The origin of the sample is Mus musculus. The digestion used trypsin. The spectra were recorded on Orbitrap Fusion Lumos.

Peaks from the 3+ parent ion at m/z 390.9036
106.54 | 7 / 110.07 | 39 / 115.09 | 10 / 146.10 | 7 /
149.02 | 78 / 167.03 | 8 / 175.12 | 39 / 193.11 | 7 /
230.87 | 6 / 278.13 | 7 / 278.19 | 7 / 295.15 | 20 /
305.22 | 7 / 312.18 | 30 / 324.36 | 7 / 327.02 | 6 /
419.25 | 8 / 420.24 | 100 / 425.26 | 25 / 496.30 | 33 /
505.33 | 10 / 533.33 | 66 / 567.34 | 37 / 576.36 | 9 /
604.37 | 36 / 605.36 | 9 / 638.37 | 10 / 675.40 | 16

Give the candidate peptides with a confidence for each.
(tmtpro)-DLAAAIHR
Confidence: 0.99
Next best: none

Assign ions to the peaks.
175.12 is y1 +R, 312.18 is y2 +H, 425.26 is y3 +I, 496.30 is y4 +A, 567.34 is y5 +A, 638.37 is y6 +A, 420.24 is b1 +(tmtpro)-D, 533.33 is b2 +L, 604.37 is b3 +A, 675.40 is b4 +A, 295.15 is y2-NH3, 505.33 is a2, 576.36 is a3, 110.07 is imm. H, 305.22 is intact tag

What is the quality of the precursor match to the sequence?
The m/z calculates to 390.9020, so the error is +4.1 ppm.

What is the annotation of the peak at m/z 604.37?
m/z 604.37, ion b3, the first 3 residues (DLA), charge 1+.

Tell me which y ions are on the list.
y1, y2, y3, y4, y5 and y6.

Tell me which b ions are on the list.
b1, b2, b3 and b4.